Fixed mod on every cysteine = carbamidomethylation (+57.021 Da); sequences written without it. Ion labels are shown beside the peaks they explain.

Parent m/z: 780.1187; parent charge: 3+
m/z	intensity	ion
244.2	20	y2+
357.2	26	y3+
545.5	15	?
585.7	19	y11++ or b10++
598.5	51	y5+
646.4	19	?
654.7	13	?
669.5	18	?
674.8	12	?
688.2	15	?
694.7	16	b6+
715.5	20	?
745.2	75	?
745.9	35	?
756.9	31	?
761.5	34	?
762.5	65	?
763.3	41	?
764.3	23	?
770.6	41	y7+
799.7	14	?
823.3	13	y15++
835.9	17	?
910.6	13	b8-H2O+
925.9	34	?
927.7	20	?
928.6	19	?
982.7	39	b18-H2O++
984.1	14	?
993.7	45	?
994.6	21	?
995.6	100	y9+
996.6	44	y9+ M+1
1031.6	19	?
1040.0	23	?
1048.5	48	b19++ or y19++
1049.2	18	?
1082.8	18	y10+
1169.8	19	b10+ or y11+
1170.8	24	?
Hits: {"ELKPLLSFLQSSPQATQILPK": 0.98}
Modified residues: none; Intensity explained: 41%; Cleavages seen: 7 of 20

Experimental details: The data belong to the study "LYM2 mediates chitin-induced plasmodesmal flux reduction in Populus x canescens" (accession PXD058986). This sample is of Populus tremula x Populus alba origin. The study asks whether poplar LYM2 paralogs and PcLYM2-2 splice variants are made as proteins and bind chitin. Leaf protein extracts of soil-grown grey poplar were enriched on chitin magnetic beads, and the pull-downs were separated by SDS-PAGE, digested in-gel and analysed by LC-MS/MS; there is no control group. Recorded for this sample: strain: INRA 717-1B4; material: leaf; extract: chitin bead affinity pull-down, SDS-PAGE gel slice in-gel tryptic digest. enzyme=trypsin. Measurements were performed with LTQ Orbitrap Velos as the instrument. Fragment masses are of low resolution, good to about 0.5 m/z.